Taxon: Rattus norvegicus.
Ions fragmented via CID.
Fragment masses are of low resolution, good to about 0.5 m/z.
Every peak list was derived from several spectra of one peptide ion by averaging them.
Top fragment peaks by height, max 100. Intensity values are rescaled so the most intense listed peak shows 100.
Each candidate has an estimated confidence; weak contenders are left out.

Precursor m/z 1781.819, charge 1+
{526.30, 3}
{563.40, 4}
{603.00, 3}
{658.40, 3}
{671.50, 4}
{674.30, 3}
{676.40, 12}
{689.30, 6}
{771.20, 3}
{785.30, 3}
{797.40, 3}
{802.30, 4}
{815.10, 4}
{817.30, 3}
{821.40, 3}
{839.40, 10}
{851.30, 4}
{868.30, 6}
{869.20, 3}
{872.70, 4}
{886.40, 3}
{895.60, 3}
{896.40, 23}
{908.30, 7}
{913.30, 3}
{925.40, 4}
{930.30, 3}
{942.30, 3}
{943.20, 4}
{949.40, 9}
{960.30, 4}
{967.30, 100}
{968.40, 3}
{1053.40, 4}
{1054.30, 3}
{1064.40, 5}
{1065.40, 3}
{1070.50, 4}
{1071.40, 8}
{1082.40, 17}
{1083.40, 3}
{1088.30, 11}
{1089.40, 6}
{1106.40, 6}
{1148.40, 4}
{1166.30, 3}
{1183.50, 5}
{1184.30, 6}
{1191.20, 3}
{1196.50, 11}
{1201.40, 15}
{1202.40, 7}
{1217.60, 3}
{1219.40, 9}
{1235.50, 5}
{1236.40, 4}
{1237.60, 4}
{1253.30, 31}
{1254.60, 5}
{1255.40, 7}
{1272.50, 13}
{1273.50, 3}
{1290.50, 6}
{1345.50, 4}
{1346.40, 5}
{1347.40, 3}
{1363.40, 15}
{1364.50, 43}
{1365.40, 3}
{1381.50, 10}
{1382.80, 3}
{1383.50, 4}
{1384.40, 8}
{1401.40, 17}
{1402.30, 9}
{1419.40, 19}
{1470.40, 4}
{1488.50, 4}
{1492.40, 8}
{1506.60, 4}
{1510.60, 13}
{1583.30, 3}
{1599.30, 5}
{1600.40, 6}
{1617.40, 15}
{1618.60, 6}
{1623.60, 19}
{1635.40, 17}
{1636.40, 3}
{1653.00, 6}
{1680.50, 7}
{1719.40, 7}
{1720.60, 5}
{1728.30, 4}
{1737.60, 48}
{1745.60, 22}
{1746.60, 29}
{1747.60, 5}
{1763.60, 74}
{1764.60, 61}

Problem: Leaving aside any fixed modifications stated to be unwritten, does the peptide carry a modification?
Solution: The answer is no.

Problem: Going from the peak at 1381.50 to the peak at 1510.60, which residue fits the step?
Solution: Observed 129.10, residue mass 129.04, matched to glutamate (E).

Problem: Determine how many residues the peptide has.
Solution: 17 residues long.

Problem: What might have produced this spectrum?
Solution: TGLEQGNDAGYLAESEK
Estimated confidence: confident, 99%

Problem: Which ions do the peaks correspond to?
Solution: y6 676.40, y7 839.40, y8 896.40, y9-H2O 949.40, y9 967.30, y9 13C 968.40, y10 1082.40, y10 13C 1083.40, b11-H2O 1088.30, b11-H2O 13C 1089.40, y11 1196.50, b12-H2O 1201.40, b12-H2O 13C 1202.40, b12 1219.40, y12 1253.30, b13-H2O 1272.50, b13-H2O 13C 1273.50, y13-H2O 1363.40, y13-NH3 1364.50, y13-NH3 13C 1365.40, y13 1381.50, b14-H2O 1401.40, b14-H2O 13C 1402.30, b14 1419.40, y14 1510.60, b16-H2O 1617.40, b16-H2O 13C 1618.60, y15 1623.60, b16 1635.40, b16 13C 1636.40, precursor-H2O 1763.60

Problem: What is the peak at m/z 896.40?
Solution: Identity of m/z 896.40: y8 - the last 8 residues (GYLAESEK), charge 1+.

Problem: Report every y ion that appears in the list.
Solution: y6, y7, y8, y9, y10, y11, y12, y13, y14 and y15.